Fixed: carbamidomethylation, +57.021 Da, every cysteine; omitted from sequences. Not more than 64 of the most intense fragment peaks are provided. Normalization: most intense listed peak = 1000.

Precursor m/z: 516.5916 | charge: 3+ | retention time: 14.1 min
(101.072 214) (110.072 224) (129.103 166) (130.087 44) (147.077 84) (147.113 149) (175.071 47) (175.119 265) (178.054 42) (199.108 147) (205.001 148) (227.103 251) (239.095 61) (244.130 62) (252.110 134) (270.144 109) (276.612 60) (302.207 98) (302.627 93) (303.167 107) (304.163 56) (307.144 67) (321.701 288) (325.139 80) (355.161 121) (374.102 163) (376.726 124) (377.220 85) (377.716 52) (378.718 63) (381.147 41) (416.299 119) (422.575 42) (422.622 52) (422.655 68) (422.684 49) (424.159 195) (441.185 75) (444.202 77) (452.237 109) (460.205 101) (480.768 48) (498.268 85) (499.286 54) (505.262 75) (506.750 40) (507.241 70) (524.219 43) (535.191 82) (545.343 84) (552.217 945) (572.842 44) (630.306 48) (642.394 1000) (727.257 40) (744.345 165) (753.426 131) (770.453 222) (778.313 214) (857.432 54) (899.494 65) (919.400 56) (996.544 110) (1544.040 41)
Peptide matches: {"HNGDQPEQPELKR": "99%"}
Modifications: none; Share of listed intensity explained: 64%; Backbone bonds with an ion: 9 of 12; Protein's organism: Homo sapiens; Measured neutral mass: 1546.753 Da; Residues the ladder does not order: H1-N2, G3-D4, L11-K12
Peaks accounted for:
(101.072 214)(imm. Q) (110.072 224)(imm. H) (129.103 166)(unknown) (130.087 44)(unknown) (147.077 84)(unknown) (147.113 149)(unknown) (175.071 47)(unknown) (175.119 265)(y1) (178.054 42)(unknown) (199.108 147)(int(PE-CO)) (205.001 148)(unknown) (227.103 251)(int(PE)) (239.095 61)(unknown) (244.130 62)(unknown) (252.110 134)(b2) (270.144 109)(unknown) (276.612 60)(b5^2) (302.207 98)(unknown) (302.627 93)(unknown) (303.167 107)(unknown) (304.163 56)(unknown) (307.144 67)(unknown) (321.701 288)(y5^2) (325.139 80)(b6^2) (355.161 121)(int(QPE)) (374.102 163)(unknown) (376.726 124)(y6-H2O^2) (377.220 85)(y6-NH3^2) (377.716 52)(unknown) (378.718 63)(unknown) (381.147 41)(b7-NH3^2) (416.299 119)(y3) (422.575 42)(unknown) (422.622 52)(unknown) (422.655 68)(unknown) (422.684 49)(unknown) (424.159 195)(b4) (441.185 75)(unknown) (444.202 77)(unknown) (452.237 109)(unknown) (460.205 101)(unknown) (480.768 48)(unknown) (498.268 85)(unknown) (499.286 54)(unknown) (505.262 75)(unknown) (506.750 40)(unknown) (507.241 70)(unknown) (524.219 43)(a5) (535.191 82)(b5-NH3) (545.343 84)(y4) (552.217 945)(b5) (572.842 44)(unknown) (630.306 48)(unknown) (642.394 1000)(y5) (727.257 40)(unknown) (744.345 165)(unknown) (753.426 131)(y6-NH3) (770.453 222)(y6) (778.313 214)(b7) (857.432 54)(unknown) (899.494 65)(y7) (919.400 56)(unknown) (996.544 110)(y8) (1544.040 41)(unknown)

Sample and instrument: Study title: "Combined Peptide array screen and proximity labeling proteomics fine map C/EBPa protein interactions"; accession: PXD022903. The material is from Homo sapiens. Protease used: trypsin. Fragmentation | HCD.